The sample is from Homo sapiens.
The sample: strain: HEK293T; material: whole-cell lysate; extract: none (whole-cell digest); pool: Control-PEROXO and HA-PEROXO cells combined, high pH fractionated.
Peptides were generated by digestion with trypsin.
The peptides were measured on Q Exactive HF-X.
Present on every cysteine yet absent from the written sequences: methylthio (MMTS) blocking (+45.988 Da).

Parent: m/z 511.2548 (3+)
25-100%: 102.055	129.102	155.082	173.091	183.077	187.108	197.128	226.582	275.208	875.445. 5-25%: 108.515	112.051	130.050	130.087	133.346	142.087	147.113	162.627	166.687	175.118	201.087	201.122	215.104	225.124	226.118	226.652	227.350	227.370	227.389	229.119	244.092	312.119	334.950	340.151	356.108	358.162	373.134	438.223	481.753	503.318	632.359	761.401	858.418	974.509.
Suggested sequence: EAELDVNEELDKK
Certainty: 99%
Monoisotopic mass: 1530.7413 Da
Backbone bonds with an ion: 8 of 12
Source protein: Platelet-activating factor acetylhydrolase IB subunit beta (PAFAH1B1, P43034)
Location: 34-46
Taxon: Homo sapiens
Precursor neutral mass: 1530.743 Da
Annotation:
102.055  a1
129.102  y1-H2O
130.087  y1-NH3
147.113  y1
173.091  a2
183.077  b2-H2O
187.108  y3-NH3^2
201.087  b2
201.122  LD-CO internal
215.104  DV internal
229.119  LD internal
244.092  NE internal
275.208  y2
312.119  b3-H2O
340.151  ELD-H2O internal
358.162  ELD internal
373.134  NEE internal
438.223  y7^2
503.318  y4
632.359  y5
761.401  y6
858.418  y7-NH3
875.445  y7
974.509  y8